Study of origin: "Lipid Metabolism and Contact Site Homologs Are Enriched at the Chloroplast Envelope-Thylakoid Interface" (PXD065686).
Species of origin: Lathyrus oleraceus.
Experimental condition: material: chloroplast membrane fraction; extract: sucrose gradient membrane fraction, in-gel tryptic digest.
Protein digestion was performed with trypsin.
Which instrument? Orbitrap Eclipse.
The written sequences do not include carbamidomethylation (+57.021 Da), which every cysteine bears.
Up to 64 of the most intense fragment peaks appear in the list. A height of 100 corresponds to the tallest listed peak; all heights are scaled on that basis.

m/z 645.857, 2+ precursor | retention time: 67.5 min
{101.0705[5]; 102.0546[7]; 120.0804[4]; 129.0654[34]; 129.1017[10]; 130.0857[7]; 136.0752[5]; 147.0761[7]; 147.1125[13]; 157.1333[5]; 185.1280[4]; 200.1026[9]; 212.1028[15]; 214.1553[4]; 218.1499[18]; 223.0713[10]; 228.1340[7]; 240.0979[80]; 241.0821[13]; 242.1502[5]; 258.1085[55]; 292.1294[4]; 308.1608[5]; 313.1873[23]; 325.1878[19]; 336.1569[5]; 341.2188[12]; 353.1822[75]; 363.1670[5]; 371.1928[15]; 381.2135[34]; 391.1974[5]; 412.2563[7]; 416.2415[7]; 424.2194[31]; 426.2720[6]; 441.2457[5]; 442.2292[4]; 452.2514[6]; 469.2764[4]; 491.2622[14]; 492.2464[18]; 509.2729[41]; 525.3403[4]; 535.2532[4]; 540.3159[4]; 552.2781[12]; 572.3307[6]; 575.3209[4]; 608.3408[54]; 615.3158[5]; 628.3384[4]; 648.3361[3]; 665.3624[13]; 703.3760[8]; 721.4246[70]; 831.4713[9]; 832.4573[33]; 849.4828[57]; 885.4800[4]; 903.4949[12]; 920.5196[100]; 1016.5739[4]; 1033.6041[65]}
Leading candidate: EQLAQLVQYAK (near certain)
Mods: none | Elemental formula: C58H95N15O18 | Calculated mass: 1289.6980 Da | Bond coverage: 9 of 10 | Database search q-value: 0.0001
Peaks accounted for:
{101.0705[5] imm Q; 102.0546[7] a1; 120.0804[4] unassigned; 129.0654[34] unassigned; 129.1017[10] y1-H2O; 130.0857[7] y1-NH3; 136.0752[5] imm Y; 147.0761[7] unassigned; 147.1125[13] y1; 157.1333[5] int(LA-CO); 185.1280[4] int(LA); 200.1026[9] int(AQ); 212.1028[15] unassigned; 214.1553[4] int(QL-CO); 218.1499[18] y2; 223.0713[10] unassigned; 228.1340[7] int(VQ); 240.0979[80] b2-H2O; 241.0821[13] b2-NH3; 242.1502[5] int(QL); 258.1085[55] b2; 292.1294[4] int(QY); 308.1608[5] unassigned; 313.1873[23] int(QLA); 325.1878[19] unassigned; 336.1569[5] unassigned; 341.2188[12] int(QLV); 353.1822[75] b3-H2O; 363.1670[5] int(QYA); 371.1928[15] b3; 381.2135[34] y3; 391.1974[5] int(VQY); 412.2563[7] int(AQLV); 416.2415[7] unassigned; 424.2194[31] b4-H2O; 426.2720[6] int(LAQL); 441.2457[5] int(QLAQ); 442.2292[4] b4; 452.2514[6] y8-NH3 2+; 469.2764[4] int(QLVQ); 491.2622[14] y4-H2O; 492.2464[18] y4-NH3; 509.2729[41] y4; 525.3403[4] unassigned; 535.2532[4] unassigned; 540.3159[4] unassigned; 552.2781[12] b5-H2O; 572.3307[6] unassigned; 575.3209[4] unassigned; 608.3408[54] y5; 615.3158[5] unassigned; 628.3384[4] unassigned; 648.3361[3] unassigned; 665.3624[13] b6-H2O; 703.3760[8] unassigned; 721.4246[70] y6; 831.4713[9] unassigned; 832.4573[33] y7-NH3; 849.4828[57] y7; 885.4800[4] unassigned; 903.4949[12] y8-NH3; 920.5196[100] y8; 1016.5739[4] y9-NH3; 1033.6041[65] y9}